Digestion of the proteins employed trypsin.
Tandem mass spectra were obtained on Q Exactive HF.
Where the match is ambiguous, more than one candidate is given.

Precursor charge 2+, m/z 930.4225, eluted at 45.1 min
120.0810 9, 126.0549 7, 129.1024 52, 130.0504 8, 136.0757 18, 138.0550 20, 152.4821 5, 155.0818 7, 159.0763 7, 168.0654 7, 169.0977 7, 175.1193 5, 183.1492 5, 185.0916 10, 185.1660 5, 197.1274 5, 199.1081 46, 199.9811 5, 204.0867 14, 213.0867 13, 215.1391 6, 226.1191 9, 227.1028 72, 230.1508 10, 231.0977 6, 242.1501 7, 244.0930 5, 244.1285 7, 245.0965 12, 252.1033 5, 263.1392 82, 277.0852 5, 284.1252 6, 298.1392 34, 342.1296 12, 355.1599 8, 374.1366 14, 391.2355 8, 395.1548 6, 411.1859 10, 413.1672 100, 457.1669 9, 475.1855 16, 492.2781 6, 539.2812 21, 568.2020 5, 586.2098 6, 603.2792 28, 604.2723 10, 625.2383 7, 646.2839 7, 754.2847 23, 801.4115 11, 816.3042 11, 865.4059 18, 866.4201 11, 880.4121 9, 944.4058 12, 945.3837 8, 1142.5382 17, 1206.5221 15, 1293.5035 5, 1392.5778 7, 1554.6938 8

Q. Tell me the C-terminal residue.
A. F, that is, phenylalanine.

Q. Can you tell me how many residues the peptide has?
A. Number of residues: 17.

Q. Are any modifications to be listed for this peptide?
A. Yes, as follows: oxidation on M12.

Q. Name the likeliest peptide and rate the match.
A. {"GAIPEADPDEPM(+15.99)ETKPF": "near certain, 99%"}

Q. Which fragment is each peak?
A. 120.0810 -> imm(F) | 242.1501 -> b3 | 263.1392 -> y2 | 391.2355 -> y3 | 492.2781 -> y4 | 539.2812 -> b6 | 801.4115 -> y7-CH4SO | 865.4059 -> y7 | 1142.5382 -> y10-CH4SO | 1206.5221 -> y10 | 1392.5778 -> y12 | 1554.6938 -> y14-CH4SO

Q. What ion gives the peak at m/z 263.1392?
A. That's y2 at m/z 263.1392, in other words the last 2 residues (PF), charge 1+.

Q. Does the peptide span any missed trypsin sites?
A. None present.